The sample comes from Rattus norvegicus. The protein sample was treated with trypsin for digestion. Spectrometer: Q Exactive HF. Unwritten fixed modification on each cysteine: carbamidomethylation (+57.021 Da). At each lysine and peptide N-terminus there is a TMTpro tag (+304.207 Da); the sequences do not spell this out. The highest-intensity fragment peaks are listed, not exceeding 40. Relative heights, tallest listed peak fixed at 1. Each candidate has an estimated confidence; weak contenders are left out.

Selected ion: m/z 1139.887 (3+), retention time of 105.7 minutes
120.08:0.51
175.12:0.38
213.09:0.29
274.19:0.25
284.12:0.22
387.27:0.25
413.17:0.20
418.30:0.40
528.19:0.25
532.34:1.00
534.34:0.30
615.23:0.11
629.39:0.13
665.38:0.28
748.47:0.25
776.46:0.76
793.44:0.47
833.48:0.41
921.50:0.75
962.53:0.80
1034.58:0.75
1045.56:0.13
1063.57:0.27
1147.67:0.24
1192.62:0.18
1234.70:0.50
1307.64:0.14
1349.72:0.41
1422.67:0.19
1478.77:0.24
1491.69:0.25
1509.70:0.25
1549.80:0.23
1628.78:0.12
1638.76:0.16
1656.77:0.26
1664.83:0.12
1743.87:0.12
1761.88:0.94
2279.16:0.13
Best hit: INPFGETEDDSFPDAEDSLLQQMFIVR, secure
Intensity explained: 99% | Cleavages seen: 26 of 26 | Protein: DCC-interacting protein 13-beta (Appl2, B4F779) | Protein's organism: Rattus norvegicus
What each peak is: immonium F (120.08) | y1 (175.12) | PD internal (213.09) | y2 (274.19) | PDA internal (284.12) | y3 (387.27) | PDAE internal (413.17) | b1 (418.30) | PDAED internal (528.19) | b2 (532.34) | y4 (534.34) | PDAEDS internal (615.23) | b3 (629.39) | y5 (665.38) | a4 (748.47) | b4 (776.46) | y6 (793.44) | b5 (833.48) | y7 (921.50) | b6 (962.53) | y8 (1034.58) | b7-H2O (1045.56) | b7 (1063.57) | y9 (1147.67) | b8 (1192.62) | y10 (1234.70) | b9 (1307.64) | y11 (1349.72) | b10 (1422.67) | y12 (1478.77) | b11-H2O (1491.69) | b11 (1509.70) | y13 (1549.80) | a12 (1628.78) | b12-H2O (1638.76) | b12 (1656.77) | y14 (1664.83) | y15-H2O (1743.87) | y15 (1761.88)